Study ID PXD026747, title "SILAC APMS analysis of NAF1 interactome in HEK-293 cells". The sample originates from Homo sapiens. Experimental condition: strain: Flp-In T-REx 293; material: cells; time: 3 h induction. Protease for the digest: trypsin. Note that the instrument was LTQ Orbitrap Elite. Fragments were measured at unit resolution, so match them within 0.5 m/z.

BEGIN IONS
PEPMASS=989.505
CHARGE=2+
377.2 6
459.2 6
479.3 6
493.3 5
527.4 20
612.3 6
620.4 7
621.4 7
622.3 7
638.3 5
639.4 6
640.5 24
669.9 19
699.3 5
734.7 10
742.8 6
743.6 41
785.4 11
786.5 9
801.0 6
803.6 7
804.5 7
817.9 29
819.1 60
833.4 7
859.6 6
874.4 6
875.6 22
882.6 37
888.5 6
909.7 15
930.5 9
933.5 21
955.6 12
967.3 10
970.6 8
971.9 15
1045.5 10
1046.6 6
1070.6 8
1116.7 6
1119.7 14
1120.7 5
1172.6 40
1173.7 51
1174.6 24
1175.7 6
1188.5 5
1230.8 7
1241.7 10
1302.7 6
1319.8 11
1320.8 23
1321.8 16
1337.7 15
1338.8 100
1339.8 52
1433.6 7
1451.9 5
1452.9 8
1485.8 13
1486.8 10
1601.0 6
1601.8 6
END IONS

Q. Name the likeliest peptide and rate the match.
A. TLYDFPGNDAEDLPFK(+4.03)K(+4.03)
How sure: 99%

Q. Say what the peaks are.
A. b4 = 493.3 | y4 = 527.4 | a5 = 612.3 | b5-H2O = 622.3 | y5 = 640.5 | y12++ = 669.9 | y13++ = 743.6 | y14++ = 801.0 | y15++ = 882.6 | y8 = 955.6 | y9 = 1070.6 | y11 = 1241.7 | y12-H2O = 1320.8 | y12-H2O iso1 = 1321.8 | y12 = 1338.8 | y12 iso1 = 1339.8 | b13-H2O = 1433.6 | y13 = 1485.8 | y13 iso1 = 1486.8 | y14 = 1601.0 | y14 iso1 = 1601.8

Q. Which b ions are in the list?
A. b4.

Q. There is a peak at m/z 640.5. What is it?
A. What appears at m/z 640.5 is y5, namely the last 5 residues (LPFKK), charge 1+.

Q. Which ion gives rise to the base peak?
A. You are looking at y12 at m/z 1338.8, which corresponds to the last 12 residues (PGNDAEDLPFKK), charge 1+.

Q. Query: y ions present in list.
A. y4, y5, y8, y9, y11, y12, y13, y14 and y15.